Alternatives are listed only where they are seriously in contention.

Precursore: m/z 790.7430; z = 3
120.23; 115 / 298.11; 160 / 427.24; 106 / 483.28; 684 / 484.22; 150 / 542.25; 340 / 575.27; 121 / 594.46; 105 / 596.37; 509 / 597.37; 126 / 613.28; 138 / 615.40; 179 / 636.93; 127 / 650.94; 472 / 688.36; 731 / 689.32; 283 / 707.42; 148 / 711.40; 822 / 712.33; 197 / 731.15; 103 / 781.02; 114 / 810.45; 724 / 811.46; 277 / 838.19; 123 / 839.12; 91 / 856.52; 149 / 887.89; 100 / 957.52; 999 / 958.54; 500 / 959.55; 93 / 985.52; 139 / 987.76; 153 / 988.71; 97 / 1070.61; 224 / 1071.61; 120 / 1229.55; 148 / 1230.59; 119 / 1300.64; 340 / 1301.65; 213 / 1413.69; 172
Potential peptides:
1. ARSPYLPAEEDALFVDLPGGPR - 0.99
Modified residues: none
Formula: C107H164N28O33
Theoretical neutral mass: 2369.2016 Da
Error: +2.4 ppm
Explained intensity: 86%
Source protein: Pleckstrin homology domain-containing family A member 7 (Plekha7, Q3UIL6)
Organism: Mus musculus
Residues whose order the peaks leave open: A1-Y5, P7-A8, E10-D11, P18-R22
Assigned peaks: 957.52 y9; 711.40 y7; 688.36 b6; 810.45 y8; 483.28 y5; 596.37 y6; 958.54 y9 iso1; 650.94 b12(2+); 1300.64 b12; 689.32 b6 iso1; 811.46 y8 iso1; 1070.61 y10; 1301.65 b12 iso1; 712.33 y7 iso1; 615.40 b11(2+); 1413.69 b13; 298.11 b3-17; 484.22 y5 iso1; 856.52 b8; 707.42 b13(2+); 1229.55 b11; 985.52 b9; 597.37 y6 iso1; 575.27 b5; 1071.61 y10 iso1; 1230.59 b11 iso1; 120.23 imm. F; 781.02 b14(2+); 887.89 b16(2+)

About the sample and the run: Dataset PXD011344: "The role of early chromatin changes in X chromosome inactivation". Sample organism: Mus musculus. enzyme=trypsin. Instrument used: Orbitrap Fusion. Fragmentation used: HCD. Low-resolution MS/MS; allow 0.5 m/z on fragment masses.